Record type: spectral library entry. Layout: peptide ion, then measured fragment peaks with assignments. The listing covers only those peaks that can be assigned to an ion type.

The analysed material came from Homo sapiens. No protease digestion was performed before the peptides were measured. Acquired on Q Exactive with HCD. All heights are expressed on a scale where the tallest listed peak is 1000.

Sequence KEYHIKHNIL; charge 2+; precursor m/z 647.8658
582.320 <1000> b9^2+ / 525.780 <310> b8^2+ / 136.076 <249> imm Y
671.353 <242> b5 / 639.357 <218> precursor-NH3^2+ / 240.134 <216> b2-H2O
638.853 <168> precursor-H2O^2+ / 132.102 <167> y1 / 519.300 <149> y8^2+
573.805 <144> b9-NH3^2+ / 496.286 <143> y4 / 517.265 <135> b8-NH3^2+
110.071 <127> imm H / 624.385 <114> y5 / 918.492 <110> b7-H2O
493.291 <108> internal-IKHN / 799.443 <105> b6 / 558.267 <63> b4
1037.579 <61> y8 / 874.522 <51> y7 / 643.352 <50> a5
102.055 <47> imm E
Probability: 0.99

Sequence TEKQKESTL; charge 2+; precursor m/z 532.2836
203.102 <1000> a2 / 833.480 <789> y7 / 231.098 <731> b2
86.097 <696> imm L/I / 417.240 <653> y7^2+ / 84.082 <485> imm K-NH3
523.774 <429> precursor-NH3^2+ / 487.254 <301> b4 / 74.061 <281> a1
132.102 <187> y1 / 705.379 <184> y6 / 233.150 <172> y2
102.056 <161> imm E / 84.045 <157> imm E-H2O / 481.761 <148> y8^2+
466.740 <143> b8^2+ / 523.285 <142> precursor-H2O^2+ / 472.760 <131> y8-H2O^2+
577.320 <122> y5 / 831.414 <106> b7 / 457.735 <106> b8-H2O^2+
101.071 <100> imm Q / 408.727 <93> y7-NH3^2+ / 341.178 <89> b3-H2O
Probability: 0.99

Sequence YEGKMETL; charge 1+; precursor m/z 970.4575
186.124 <1000> internal-GK / 738.313 <727> b6 / 609.270 <692> b5
839.359 <547> b7 / 678.349 <504> y6 / 952.451 <441> precursor-H2O
84.081 <405> imm K-NH3 / 478.231 <349> b4 / 591.261 <330> b5-H2O
86.097 <246> imm L/I / 293.113 <199> b2 / 136.076 <191> imm Y
821.344 <180> b7-H2O / 350.134 <144> b3 / 446.206 <136> internal-EGKM
953.436 <85> precursor-NH3 / 265.120 <66> a2 / 460.220 <66> b4-H2O
720.307 <65> b6-H2O / 233.150 <61> y2 / 84.045 <61> imm E-H2O
807.386 <59> y7 / 621.327 <59> y5
Probability: 0.99

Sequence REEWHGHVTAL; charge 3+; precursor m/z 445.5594
132.102 <1000> y1 / 466.710 <431> b7^2+ / 557.762 <377> b9-H2O^2+
110.072 <156> imm H / 516.244 <154> b8^2+ / 203.139 <153> y2
602.283 <110> b10^2+ / 593.279 <104> b10-H2O^2+ / 102.055 <102> imm E
795.351 <84> b6 / 566.768 <83> b9^2+ / 415.192 <60> b3
738.326 <54> b5
Probability: 0.99

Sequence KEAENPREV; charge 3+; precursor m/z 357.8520
84.081 <1000> imm K-NH3 / 500.283 <634> y4 / 102.055 <385> imm E
84.045 <290> imm E-H2O / 87.056 <278> imm N / 250.645 <262> y4^2+
118.087 <213> y1 / 329.183 <199> b3 / 112.087 <167> imm R-NH3
458.224 <161> b4 / 240.134 <152> b2-H2O / 482.273 <102> y4-H2O
258.144 <101> b2 / 403.232 <97> y3 / 229.118 <74> y2-H2O
241.638 <68> y4-H2O^2+ / 241.120 <66> b2-NH3
Probability: 0.99